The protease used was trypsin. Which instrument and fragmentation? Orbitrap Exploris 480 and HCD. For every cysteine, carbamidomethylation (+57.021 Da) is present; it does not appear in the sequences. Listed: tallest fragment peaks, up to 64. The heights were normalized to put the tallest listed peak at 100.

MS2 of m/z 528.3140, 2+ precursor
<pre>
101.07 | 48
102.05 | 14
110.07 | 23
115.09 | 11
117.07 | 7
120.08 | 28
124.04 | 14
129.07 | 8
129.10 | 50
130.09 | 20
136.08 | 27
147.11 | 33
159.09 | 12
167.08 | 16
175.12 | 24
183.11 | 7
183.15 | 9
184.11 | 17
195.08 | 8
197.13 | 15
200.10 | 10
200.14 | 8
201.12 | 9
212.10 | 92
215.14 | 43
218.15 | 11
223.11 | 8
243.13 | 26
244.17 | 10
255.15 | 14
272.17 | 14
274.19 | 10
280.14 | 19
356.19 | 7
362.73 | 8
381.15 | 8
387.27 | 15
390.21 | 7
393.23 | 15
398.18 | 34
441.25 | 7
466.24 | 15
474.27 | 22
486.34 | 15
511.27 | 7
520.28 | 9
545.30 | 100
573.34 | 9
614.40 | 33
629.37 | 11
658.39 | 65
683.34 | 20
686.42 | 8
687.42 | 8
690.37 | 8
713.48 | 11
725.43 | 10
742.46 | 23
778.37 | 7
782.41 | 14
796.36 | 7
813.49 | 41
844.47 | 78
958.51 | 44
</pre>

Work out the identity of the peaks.
imm Q (101.07) | a1 (102.05) | y1 (175.12) | a2 (215.14) | b2 (243.13) | y2 (274.19) | y3 (387.27) | y4 (486.34) | y5 (614.40) | y6-NH3 (725.43) | y6 (742.46) | y7 (813.49)

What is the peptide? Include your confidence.
ELAQQVLVR - high, 99%
Further peaks fit a co-eluting peptide: AAHLPEQM[Oxidation]IQNIAK/3 at m/z 527.28, with y1 (147.11) | y2 (218.15) | b3 (280.14) | b4 (393.23) | y5 (573.34) | y6 (686.42)